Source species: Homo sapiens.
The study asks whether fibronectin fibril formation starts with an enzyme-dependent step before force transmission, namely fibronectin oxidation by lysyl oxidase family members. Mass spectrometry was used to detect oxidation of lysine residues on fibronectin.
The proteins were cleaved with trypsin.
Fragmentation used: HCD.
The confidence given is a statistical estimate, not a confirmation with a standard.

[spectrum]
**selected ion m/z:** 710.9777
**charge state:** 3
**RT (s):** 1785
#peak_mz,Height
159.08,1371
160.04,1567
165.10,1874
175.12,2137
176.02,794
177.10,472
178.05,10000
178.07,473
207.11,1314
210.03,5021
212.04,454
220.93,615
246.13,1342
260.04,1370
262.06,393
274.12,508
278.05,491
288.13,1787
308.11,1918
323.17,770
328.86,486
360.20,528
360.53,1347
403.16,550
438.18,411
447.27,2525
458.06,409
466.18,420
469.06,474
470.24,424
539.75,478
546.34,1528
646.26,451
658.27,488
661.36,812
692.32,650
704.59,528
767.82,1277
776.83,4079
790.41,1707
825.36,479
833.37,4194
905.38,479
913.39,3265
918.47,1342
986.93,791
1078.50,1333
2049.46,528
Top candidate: ASFC[+57.0215]LEDTEC[+57.0215]QEDVSK[+57.0215]R
Assignment confidence: moderate, 75%
Peak annotations: 159.08 is b2; 175.12 is y1; 246.13 is internal-C[+57.0215]L-28; 274.12 is internal-C[+57.0215]L; 288.13 is b3-18; 308.11 is internal-FC[+57.0215]; 403.16 is internal-C[+57.0215]LE; 438.18 is a4; 447.27 is y3; 466.18 is b4; 539.75 is y8^2+; 546.34 is y4; 661.36 is y5; 767.82 is y12-18^2+; 776.83 is y12^2+; 790.41 is y6; 833.37 is y13^2+; 913.39 is y14^2+; 918.47 is y7; 986.93 is y15^2+; 1078.50 is y8